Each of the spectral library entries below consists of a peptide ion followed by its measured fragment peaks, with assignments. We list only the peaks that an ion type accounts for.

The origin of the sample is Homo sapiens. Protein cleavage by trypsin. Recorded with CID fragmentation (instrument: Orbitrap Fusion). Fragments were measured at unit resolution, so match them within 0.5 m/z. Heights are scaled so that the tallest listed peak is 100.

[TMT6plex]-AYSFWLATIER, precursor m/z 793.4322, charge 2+
301.17 81 = b1
464.24 87 = b2
465.22 31 = b2 isotope
518.27 32 = y4
533.40 27 = b3-H2O
551.17 40 = b3
589.23 48 = y5
698.23 95 = b4
699.34 41 = b4 isotope
702.40 40 = y6
884.34 100 = b5
888.56 46 = y7
997.65 56 = b6
1035.75 35 = y8
1068.59 62 = b7
1122.63 88 = y9
1285.72 37 = y10
1411.88 49 = b10
Estimated probability: 0.99

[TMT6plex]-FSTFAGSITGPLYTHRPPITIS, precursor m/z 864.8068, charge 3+
571.51 9 = b9^2
627.36 53 = y6
697.95 25 = y12^2
712.45 9 = b4
726.51 17 = y13^2
767.98 7 = y14-H2O^2
777.27 30 = y14^2
783.58 31 = y7
792.21 27 = b20^3
829.90 61 = b21^3
840.56 11 = b6
896.53 10 = b15-H2O^2 or y17-H2O^2
905.48 8 = y17^2 or b15^2
909.46 14 = b7-H2O
920.54 26 = y8
921.66 10 = y8 isotope
927.61 20 = b7
941.19 7 = y18^2
974.66 14 = b16-H2O^2
983.70 100 = b16^2
1021.66 28 = y9
1040.61 13 = b8
1137.17 9 = b19^2
1141.67 27 = b9
1180.69 8 = b10-H2O
1184.75 28 = y10
1198.72 21 = b10
1394.87 15 = y12
1451.89 9 = y13
1553.03 7 = y14
1554.01 6 = y14 isotope
1572.00 7 = b13
Estimated probability: 0.99

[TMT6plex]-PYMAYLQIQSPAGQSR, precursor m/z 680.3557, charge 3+
605.37 100 = b8^2
615.25 53 = y6
616.13 12 = y6 isotope
621.40 21 = b3
669.13 45 = b9^2
702.38 82 = y7
713.05 99 = b10^2
816.51 13 = b13-H2O^2
830.49 40 = y8
855.41 45 = b5
880.51 22 = b14-H2O^2
889.56 25 = b14^2
933.11 17 = b15^2
943.53 20 = y9
968.59 13 = b6
1096.62 41 = b7
1209.81 15 = b8
Estimated probability: 0.99